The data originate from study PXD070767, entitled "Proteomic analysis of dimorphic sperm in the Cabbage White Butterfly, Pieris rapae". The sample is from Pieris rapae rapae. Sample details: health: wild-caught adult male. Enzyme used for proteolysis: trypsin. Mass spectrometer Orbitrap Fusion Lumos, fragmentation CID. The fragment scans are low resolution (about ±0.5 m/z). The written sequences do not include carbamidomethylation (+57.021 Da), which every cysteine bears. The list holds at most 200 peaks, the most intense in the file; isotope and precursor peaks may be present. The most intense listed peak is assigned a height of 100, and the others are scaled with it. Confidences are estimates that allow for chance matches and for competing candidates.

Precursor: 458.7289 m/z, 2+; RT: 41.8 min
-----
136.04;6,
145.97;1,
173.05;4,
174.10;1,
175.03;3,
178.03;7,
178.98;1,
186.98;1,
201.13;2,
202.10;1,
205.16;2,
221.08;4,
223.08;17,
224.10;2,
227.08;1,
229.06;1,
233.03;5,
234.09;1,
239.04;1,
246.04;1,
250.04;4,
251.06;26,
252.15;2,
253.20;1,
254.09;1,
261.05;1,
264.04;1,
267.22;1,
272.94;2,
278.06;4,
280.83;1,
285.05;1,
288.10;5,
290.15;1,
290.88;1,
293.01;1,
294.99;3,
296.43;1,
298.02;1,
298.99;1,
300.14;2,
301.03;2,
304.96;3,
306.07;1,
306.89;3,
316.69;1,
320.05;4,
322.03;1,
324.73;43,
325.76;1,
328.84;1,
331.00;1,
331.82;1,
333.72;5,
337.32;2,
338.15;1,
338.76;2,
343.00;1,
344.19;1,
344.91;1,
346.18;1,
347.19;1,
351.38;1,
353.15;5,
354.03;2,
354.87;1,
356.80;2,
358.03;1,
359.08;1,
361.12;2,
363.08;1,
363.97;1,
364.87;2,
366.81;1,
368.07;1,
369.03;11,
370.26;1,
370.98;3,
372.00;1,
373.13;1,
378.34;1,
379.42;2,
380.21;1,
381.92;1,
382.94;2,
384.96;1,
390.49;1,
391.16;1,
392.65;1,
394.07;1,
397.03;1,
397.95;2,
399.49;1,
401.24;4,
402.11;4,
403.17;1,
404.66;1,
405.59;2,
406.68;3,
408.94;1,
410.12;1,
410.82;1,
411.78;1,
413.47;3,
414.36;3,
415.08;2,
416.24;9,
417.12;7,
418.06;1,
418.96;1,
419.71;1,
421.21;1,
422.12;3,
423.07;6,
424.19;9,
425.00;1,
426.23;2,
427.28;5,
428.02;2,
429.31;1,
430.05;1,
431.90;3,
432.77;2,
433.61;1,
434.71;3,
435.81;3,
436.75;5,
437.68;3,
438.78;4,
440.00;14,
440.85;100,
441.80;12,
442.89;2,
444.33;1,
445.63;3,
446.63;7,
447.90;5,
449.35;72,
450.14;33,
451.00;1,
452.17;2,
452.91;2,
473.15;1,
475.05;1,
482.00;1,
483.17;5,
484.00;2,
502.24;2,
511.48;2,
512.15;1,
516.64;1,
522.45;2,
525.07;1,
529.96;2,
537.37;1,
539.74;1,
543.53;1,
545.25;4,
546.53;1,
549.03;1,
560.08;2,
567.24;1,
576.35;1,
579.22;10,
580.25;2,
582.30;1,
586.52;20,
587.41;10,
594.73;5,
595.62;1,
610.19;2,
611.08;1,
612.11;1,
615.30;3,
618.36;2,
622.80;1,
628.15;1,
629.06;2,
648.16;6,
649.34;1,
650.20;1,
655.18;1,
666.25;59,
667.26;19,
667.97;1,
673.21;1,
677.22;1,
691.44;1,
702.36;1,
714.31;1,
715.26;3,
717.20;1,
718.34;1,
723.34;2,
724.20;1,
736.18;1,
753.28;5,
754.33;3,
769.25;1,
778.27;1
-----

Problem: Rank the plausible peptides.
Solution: YSSYQLR
Confidence: 99%

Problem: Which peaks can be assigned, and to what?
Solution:
175.03,y1
288.10,y2
416.24,y3
579.22,y4
666.25,y5
753.28,y6
251.06,b2
324.73,y5-H2O++
233.03,b2-H2O
320.05,b3-H2O
483.17,b4-H2O
223.08,a2
449.35,p-H2O++
580.25,y4 isotope
667.26,y5 isotope
754.33,y6 isotope

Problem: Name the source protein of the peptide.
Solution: Tektin (PIBRA_LOCUS2285, A0A9P0T5T9, Pieris brassicae), residues 42 to 48 (other genes whose proteins hold it: 1).

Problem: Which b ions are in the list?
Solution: b2.